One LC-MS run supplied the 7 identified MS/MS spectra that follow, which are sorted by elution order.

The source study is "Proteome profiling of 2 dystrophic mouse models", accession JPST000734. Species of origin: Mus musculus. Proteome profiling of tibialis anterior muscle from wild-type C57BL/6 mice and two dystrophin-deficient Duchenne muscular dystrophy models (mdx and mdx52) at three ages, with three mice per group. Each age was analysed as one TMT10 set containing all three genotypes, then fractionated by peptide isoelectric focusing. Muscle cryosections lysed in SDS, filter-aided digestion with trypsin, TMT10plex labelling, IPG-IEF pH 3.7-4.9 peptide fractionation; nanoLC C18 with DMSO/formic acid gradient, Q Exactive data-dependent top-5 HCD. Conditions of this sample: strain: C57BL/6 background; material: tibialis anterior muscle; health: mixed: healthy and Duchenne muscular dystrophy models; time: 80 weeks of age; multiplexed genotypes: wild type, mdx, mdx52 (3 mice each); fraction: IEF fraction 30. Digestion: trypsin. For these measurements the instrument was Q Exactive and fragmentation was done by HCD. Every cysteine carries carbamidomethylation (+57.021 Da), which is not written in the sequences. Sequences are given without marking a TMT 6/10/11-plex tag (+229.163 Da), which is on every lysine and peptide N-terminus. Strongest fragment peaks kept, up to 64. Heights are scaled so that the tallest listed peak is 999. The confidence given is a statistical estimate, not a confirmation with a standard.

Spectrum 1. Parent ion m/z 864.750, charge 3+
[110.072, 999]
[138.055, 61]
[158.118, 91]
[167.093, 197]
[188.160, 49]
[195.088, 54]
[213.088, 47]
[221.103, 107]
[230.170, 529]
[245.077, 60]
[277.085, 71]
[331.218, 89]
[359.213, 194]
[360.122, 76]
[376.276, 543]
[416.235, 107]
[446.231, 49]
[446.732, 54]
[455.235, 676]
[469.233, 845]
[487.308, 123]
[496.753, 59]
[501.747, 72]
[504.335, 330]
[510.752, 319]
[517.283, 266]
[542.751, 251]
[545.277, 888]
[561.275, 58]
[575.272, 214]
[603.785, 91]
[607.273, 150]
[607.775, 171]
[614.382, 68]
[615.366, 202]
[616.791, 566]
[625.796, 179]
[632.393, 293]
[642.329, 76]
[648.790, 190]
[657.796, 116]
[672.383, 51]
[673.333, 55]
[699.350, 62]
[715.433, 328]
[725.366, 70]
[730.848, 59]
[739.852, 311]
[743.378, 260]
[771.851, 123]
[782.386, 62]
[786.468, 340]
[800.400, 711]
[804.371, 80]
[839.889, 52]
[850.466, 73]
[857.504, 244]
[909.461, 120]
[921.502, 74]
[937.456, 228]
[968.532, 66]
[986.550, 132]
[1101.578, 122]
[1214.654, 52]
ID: EGEPTGHM[Oxidation]ETLDEAAM[Oxidation]QQK, probability 0.99
Molecular formula: C101[13C]8H176N26[15N]2O40S2 | Explained intensity: 74% | Protein: Cardiomyopathy-associated protein 5 (Cmya5, Q70KF4) | Stretches of unproven order: L11-D12, A15-M16
Assigned peaks:
| m/z | ion |
|---|---|
| 110.072 | imm. H |
| 167.093 | int(GH-CO) |
| 195.088 | int(GH) |
| 230.170 | cleaved tag |
| 245.077 | int(DE) |
| 277.085 | int(M[Oxidation]E) |
| 331.218 | a1 |
| 359.213 | b1 |
| 376.276 | y1 |
| 416.235 | b2 |
| 469.233 | b7(2+) |
| 487.308 | y2-NH3 |
| 504.335 | y2 |
| 517.283 | a3 |
| 542.751 | b8(2+) |
| 545.277 | b3 |
| 607.273 | b9(2+) |
| 607.775 | b9(2+) iso1 |
| 614.382 | y3-H2O |
| 615.366 | y3-NH3 |
| 632.393 | y3 |
| 642.329 | b4 |
| 648.790 | b10-H2O(2+) |
| 657.796 | b10(2+) |
| 715.433 | y4-CH4SO |
| 725.366 | b5-H2O |
| 743.378 | b5 |
| 771.851 | b12(2+) |
| 782.386 | b6-H2O |
| 786.468 | y5-CH4SO |
| 800.400 | b6 |
| 850.466 | y5 |
| 857.504 | y6-CH4SO |
| 909.461 | a7 |
| 921.502 | y6 |
| 937.456 | b7 |
| 986.550 | y7-CH4SO |
| 1101.578 | y8-CH4SO |
| 1214.654 | y9-CH4SO |

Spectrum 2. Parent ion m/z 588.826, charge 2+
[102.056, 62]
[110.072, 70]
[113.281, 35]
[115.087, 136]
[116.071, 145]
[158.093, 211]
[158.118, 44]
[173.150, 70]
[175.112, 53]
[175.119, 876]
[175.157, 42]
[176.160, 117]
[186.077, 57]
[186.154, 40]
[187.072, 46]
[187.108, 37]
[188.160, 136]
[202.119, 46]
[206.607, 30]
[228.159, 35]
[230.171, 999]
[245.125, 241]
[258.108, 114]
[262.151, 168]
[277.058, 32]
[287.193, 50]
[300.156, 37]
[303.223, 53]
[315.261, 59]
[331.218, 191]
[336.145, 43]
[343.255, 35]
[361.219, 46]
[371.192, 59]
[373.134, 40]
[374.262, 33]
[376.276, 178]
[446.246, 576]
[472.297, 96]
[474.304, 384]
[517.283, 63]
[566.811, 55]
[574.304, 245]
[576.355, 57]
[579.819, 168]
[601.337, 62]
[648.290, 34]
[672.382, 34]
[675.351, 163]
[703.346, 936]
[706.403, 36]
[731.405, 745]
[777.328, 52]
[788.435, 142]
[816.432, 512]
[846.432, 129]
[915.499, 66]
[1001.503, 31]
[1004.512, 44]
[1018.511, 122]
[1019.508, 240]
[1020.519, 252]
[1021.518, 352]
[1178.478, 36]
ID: TDAGELVSR, probability 0.99
Molecular formula: C46[13C]4H86N13[15N]O18 | Explained intensity: 71% | Protein: Calcium uptake protein 3, mitochondrial (Micu3, Q9CTY5) | Stretches of unproven order: none
Assigned peaks:
| m/z | ion |
|---|---|
| 102.056 | imm. E |
| 158.093 | y1-NH3 |
| 175.119 | y1 |
| 187.072 | int(DA) |
| 187.108 | int(VS) |
| 230.171 | cleaved tag |
| 245.125 | y2-NH3 |
| 258.108 | int(AGE) |
| 262.151 | y2 |
| 300.156 | int(GEL) |
| 303.223 | a1 |
| 331.218 | b1 |
| 361.219 | y3 |
| 371.192 | int(AGEL) |
| 373.134 | int(DAGE) |
| 446.246 | b2 |
| 474.304 | y4 |
| 517.283 | b3 |
| 574.304 | b4 |
| 579.819 | precursor-H2O(2+) |
| 675.351 | a5 |
| 703.346 | b5 |
| 731.405 | y7 |
| 788.435 | a6 |
| 816.432 | b6 |
| 846.432 | y8 |
| 915.499 | b7 |

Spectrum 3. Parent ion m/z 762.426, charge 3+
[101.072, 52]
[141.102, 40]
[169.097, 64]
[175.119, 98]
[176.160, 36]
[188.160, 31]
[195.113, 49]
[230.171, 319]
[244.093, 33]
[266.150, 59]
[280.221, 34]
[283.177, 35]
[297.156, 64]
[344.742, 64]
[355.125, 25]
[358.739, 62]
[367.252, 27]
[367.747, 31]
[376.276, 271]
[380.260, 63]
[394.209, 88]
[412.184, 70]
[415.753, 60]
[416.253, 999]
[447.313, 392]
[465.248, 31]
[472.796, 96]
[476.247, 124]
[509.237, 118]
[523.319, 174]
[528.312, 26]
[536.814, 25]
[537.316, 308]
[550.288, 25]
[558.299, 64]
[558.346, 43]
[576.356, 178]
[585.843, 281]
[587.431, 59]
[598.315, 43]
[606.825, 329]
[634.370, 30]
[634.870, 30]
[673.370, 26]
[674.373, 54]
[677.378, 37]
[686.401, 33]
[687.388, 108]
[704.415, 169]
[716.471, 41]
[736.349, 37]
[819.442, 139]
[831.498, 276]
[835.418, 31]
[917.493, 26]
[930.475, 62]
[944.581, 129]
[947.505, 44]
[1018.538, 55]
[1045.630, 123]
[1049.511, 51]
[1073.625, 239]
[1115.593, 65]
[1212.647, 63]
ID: KEDLEPPAQDQEAK, probability 0.99
Molecular formula: C91[13C]12H168N21[15N]3O33 | Explained intensity: 84% | Protein: Gamma-synuclein (Sncg, Q9Z0F7) | Stretches of unproven order: none
Assigned peaks:
| m/z | ion |
|---|---|
| 101.072 | imm. Q |
| 141.102 | int(PA-CO) |
| 169.097 | int(PA) |
| 195.113 | int(PP) |
| 230.171 | cleaved tag |
| 244.093 | int(QD) |
| 266.150 | int(PPA) |
| 297.156 | int(PAQ) |
| 358.739 | b2(2+) |
| 376.276 | y1 |
| 394.209 | int(PPAQ) |
| 412.184 | int(PAQD) |
| 416.253 | b3(2+) |
| 447.313 | y2 |
| 465.248 | y6-H2O(2+) |
| 472.796 | b4(2+) |
| 509.237 | int(PPAQD) |
| 528.312 | b5-H2O(2+) |
| 537.316 | b5(2+) |
| 558.299 | y8(2+) |
| 558.346 | y3-H2O |
| 576.356 | y3 |
| 585.843 | b6(2+) |
| 587.431 | b1 |
| 598.315 | y9-NH3(2+) |
| 606.825 | y9(2+) |
| 634.370 | b7(2+) |
| 634.870 | b7(2+) iso1 |
| 686.401 | y4-H2O |
| 687.388 | y4-NH3 |
| 704.415 | y4 |
| 716.471 | b2 |
| 819.442 | y5 |
| 831.498 | b3 |
| 930.475 | y6-NH3 |
| 944.581 | b4 |
| 947.505 | y6 |
| 1018.538 | y7 |
| 1045.630 | a5 |
| 1073.625 | b5 |
| 1115.593 | y8 |
| 1212.647 | y9 |

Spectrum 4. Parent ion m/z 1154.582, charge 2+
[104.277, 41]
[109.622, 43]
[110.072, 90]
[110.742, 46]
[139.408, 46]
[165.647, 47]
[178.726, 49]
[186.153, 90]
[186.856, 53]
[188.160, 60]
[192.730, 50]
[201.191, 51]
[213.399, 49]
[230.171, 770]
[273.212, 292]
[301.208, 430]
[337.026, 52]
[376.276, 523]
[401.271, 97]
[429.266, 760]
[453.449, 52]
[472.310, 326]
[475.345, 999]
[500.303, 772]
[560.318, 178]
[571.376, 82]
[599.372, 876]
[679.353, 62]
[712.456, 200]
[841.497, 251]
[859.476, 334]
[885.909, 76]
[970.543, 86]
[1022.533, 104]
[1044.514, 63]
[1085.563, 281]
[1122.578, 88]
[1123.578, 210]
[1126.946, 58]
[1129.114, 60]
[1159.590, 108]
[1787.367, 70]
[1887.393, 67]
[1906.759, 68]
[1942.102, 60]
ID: AQAVLEEDHYGM[Oxidation]EDVK, probability 0.99
Molecular formula: C94[13C]8H160N22[15N]2O34S | Explained intensity: 81% | Protein: Lon protease homolog, mitochondrial (Lonp1, Q8CGK3) | Stretches of unproven order: H9-D14
Assigned peaks:
| m/z | ion |
|---|---|
| 110.072 | imm. H |
| 230.171 | cleaved tag |
| 273.212 | a1 |
| 301.208 | b1 |
| 376.276 | y1 |
| 401.271 | a2 |
| 429.266 | b2 |
| 472.310 | a3 |
| 475.345 | y2 |
| 500.303 | b3 |
| 571.376 | a4 |
| 599.372 | b4 |
| 712.456 | b5 |
| 841.497 | b6 |
| 859.476 | y6-CH4SO |
| 970.543 | b7 |
| 1022.533 | y7-CH4SO |
| 1085.563 | b8 |
| 1122.578 | precursor-CH4SO(2+) |
| 1159.590 | y8-CH4SO |

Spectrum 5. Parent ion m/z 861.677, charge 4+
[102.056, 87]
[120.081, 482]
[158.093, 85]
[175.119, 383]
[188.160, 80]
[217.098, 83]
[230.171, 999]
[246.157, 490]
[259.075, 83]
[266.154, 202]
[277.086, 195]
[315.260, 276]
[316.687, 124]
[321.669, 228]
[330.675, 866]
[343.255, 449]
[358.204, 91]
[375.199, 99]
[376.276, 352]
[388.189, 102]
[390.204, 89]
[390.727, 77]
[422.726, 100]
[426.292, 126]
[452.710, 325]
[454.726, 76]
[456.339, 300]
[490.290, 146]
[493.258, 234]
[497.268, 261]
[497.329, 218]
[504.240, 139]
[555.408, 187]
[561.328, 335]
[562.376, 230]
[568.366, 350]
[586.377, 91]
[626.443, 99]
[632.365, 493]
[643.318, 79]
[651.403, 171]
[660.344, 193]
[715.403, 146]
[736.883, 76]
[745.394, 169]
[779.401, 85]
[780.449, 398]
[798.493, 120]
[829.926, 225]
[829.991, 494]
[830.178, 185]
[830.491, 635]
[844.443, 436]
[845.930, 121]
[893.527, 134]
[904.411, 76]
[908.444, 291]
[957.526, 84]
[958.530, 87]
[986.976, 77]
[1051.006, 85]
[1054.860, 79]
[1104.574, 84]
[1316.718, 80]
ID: LM[Oxidation]AAM[Oxidation]EIFSAQQQEDIKDEDEREAR, probability 0.99
Molecular formula: C138[13C]8H237N37[15N]2O52S2 | Explained intensity: 66% | Protein: FAS-associated factor 1 (Faf1, P54731) | Stretches of unproven order: I7-D15, I16-D18
Assigned peaks:
| m/z | ion |
|---|---|
| 102.056 | imm. E |
| 120.081 | imm. F |
| 158.093 | y1-NH3 |
| 175.119 | y1 |
| 230.171 | cleaved tag |
| 246.157 | y2 |
| 259.075 | int(M[Oxidation]E-H2O) |
| 266.154 | y4(2+) |
| 277.086 | int(M[Oxidation]E) |
| 315.260 | a1 |
| 321.669 | y5-H2O(2+) |
| 330.675 | y5(2+) |
| 343.255 | b1 |
| 375.199 | y3 |
| 388.189 | y6(2+) |
| 390.204 | int(EIF) |
| 426.292 | b2-CH4SO |
| 452.710 | y7(2+) |
| 490.290 | b2 |
| 497.268 | y10(3+) |
| 497.329 | b3-CH4SO |
| 561.328 | b3 |
| 568.366 | b4-CH4SO |
| 586.377 | int(DIK) |
| 632.365 | b4 |
| 643.318 | y5-NH3 |
| 660.344 | y5 |
| 715.403 | b5-CH4SO |
| 736.883 | y10-NH3(2+) |
| 745.394 | y10(2+) |
| 779.401 | b5 |
| 844.443 | b6-CH4SO |
| 904.411 | y7 |
| 908.444 | b6 |
| 957.526 | b7-CH4SO |
| 958.530 | b7-CH4SO iso1 |
| 986.976 | y14-NH3(2+) |
| 1051.006 | y15-NH3(2+) |

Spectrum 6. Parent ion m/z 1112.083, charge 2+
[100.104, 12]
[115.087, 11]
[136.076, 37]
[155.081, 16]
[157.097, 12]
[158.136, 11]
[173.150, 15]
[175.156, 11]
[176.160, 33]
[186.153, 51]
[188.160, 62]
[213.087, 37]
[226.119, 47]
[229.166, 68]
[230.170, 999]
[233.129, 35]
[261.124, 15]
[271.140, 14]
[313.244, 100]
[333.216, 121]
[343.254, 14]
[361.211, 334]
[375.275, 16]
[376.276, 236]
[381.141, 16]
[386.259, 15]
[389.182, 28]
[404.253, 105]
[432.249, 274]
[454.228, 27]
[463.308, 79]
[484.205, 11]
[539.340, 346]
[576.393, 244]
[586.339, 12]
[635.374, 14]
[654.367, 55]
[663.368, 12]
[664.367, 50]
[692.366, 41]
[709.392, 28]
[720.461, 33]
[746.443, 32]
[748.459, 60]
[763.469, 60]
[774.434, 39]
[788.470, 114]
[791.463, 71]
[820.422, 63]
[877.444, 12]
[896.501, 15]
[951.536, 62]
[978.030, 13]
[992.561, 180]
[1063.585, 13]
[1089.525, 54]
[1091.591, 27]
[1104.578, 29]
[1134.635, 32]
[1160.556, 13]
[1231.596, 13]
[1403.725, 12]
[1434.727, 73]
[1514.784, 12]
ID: MAPYQGPDAAPGALDYK, probability 0.99
Molecular formula: C95[13C]8H157N21[15N]2O29S | Explained intensity: 68% | Protein: Alpha-actinin-4 (Actn4, P57780) | Stretches of unproven order: P3-Y4, P7-D8, P11-L14
Assigned peaks:
| m/z | ion |
|---|---|
| 136.076 | imm. Y |
| 155.081 | int(GP) |
| 213.087 | int(PD) |
| 226.119 | int(APG) |
| 230.170 | cleaved tag |
| 233.129 | int(PY-CO) |
| 261.124 | int(PY) |
| 333.216 | a1 |
| 361.211 | b1 |
| 376.276 | y1 |
| 389.182 | int(PYQ) |
| 404.253 | a2 |
| 432.249 | b2 |
| 454.228 | int(PGALD) |
| 539.340 | y2 |
| 654.367 | y3 |
| 664.367 | a4 |
| 692.366 | b4 |
| 820.422 | b5 |
| 877.444 | b6 |
| 992.561 | y7 |
| 1089.525 | b8 |
| 1134.635 | y9 |
| 1160.556 | b9 |
| 1231.596 | b10 |
| 1403.725 | y12 |

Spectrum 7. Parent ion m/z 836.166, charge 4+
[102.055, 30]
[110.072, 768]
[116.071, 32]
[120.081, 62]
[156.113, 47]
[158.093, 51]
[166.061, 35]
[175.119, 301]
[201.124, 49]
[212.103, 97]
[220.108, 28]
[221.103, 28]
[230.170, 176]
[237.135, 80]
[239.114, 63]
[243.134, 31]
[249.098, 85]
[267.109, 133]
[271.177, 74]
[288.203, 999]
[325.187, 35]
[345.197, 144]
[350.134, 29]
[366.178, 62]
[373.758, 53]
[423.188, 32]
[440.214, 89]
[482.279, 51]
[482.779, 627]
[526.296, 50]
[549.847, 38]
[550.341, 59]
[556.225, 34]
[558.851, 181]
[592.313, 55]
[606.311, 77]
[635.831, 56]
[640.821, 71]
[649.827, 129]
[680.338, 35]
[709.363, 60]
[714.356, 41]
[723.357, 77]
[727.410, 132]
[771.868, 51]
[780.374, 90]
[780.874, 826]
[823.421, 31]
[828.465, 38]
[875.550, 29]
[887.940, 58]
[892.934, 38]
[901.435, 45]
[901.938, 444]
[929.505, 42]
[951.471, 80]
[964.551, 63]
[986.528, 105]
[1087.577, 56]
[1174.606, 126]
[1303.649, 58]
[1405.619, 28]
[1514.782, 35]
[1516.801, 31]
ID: DKFDSCSFDLEVHESTGTTPNIDIR, probability 0.99
Molecular formula: C138[13C]8H227N35[15N]2O50S | Explained intensity: 85% | Protein: Myosin-binding protein C, slow-type (Mybpc1, A0A571BEN1) | Stretches of unproven order: K2-D4, L10-E11, P20-D23
Assigned peaks:
| m/z | ion |
|---|---|
| 102.055 | imm. E |
| 110.072 | imm. H |
| 120.081 | imm. F |
| 158.093 | y1-NH3 |
| 175.119 | y1 |
| 212.103 | int(PN) |
| 230.170 | cleaved tag |
| 237.135 | int(VH) |
| 239.114 | int(HE-CO) |
| 243.134 | int(LE) |
| 249.098 | int(HE-H2O) |
| 267.109 | int(HE) |
| 271.177 | y2-NH3 |
| 288.203 | y2 |
| 325.187 | int(PNI) |
| 345.197 | b1 |
| 350.134 | int(FDS) |
| 366.178 | int(EVH) |
| 440.214 | int(PNID) |
| 482.779 | b4(2+) |
| 526.296 | b5(2+) |
| 606.311 | b6(2+) |
| 640.821 | b7-H2O(2+) |
| 649.827 | b7(2+) |
| 680.338 | b13(3+) |
| 714.356 | b8-H2O(2+) |
| 723.357 | b8(2+) |
| 727.410 | y6 |
| 771.868 | b9-H2O(2+) |
| 780.874 | b9(2+) |
| 828.465 | y7 |
| 892.934 | b11-H2O(2+) |
| 901.938 | b11(2+) |
| 929.505 | y8 |
| 951.471 | b12(2+) |
| 964.551 | b4 |
| 986.528 | y9 |
| 1087.577 | y10 |
| 1174.606 | y11 |
| 1303.649 | y12 |